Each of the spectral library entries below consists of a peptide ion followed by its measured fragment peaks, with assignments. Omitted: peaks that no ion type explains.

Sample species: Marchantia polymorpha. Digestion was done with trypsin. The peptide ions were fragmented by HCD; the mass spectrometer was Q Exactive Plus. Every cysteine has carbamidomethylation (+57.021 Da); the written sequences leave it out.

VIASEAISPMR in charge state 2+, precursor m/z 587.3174
102.055, 7% imm E
104.053, 3% imm M
112.087, 5% imm R-NH3
157.108, 4% y1-H2O
175.119, 25% y1
185.164, 95% a2
213.159, 53% b2
284.197, 13% b3
288.117, 4% internal ASE
386.184, 3% y3-NH3
403.209, 13% y3
472.233, 5% y4-H2O
490.243, 27% y4
603.327, 18% y5
674.365, 28% y6
803.414, 13% y7
890.436, 38% y8
961.474, 100% y9
Est. probability: 99%

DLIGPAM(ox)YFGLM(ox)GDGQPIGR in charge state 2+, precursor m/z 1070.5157
120.081, 16% imm F
136.075, 12% imm Y
141.102, 8% internal PA-CO
169.095, 7% internal PA
171.113, 8% internal IG
175.118, 25% y1
201.124, 33% a2
226.118, 11% internal QP
229.117, 49% b2
232.140, 62% y2
268.164, 8% internal IGP
316.132, 13% internal PAM(ox)
339.201, 8% internal QPI
342.201, 14% b3
373.153, 21% internal GPAM(ox)
442.277, 100% y4
627.359, 48% y6
714.338, 9% b7
755.356, 8% y14-CH4SO 2+
787.353, 13% y14 2+
799.405, 50% y8
839.399, 26% y16-CH4SO 2+
867.918, 42% y17-CH4SO 2+
871.409, 44% y16 2+
899.918, 75% y17 2+
924.451, 19% y18-CH4SO 2+
946.432, 23% y9
956.455, 27% y18 2+
1038.507, 11% precursor-CH4SO 2+
1052.541, 30% y11-CH4SO
1059.517, 17% y10
1116.544, 64% y11
1263.616, 66% y12
1426.674, 39% y13
1677.798, 12% y16-CH4SO
1798.810, 11% y17
Est. probability: 99%

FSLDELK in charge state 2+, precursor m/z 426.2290
102.055, 1% imm E
120.081, 100% imm F
129.102, 6% y1-H2O
130.086, 3% y1-NH3
147.113, 7% y1
173.128, 3% internal SL-CO
183.112, 5% internal SL-H2O
201.123, 3% internal SL
207.112, 20% a2
229.118, 3% internal LD
235.107, 7% b2
242.186, 2% y2-H2O
245.077, 5% internal DE
260.196, 11% y2
316.150, 2% internal SLD
358.160, 8% internal LDE
371.225, 4% y3-H2O
389.241, 4% y3
445.192, 5% internal SLDE
504.266, 9% y4
617.350, 19% y5
686.374, 2% y6-H2O
704.381, 34% y6
Est. probability: 99%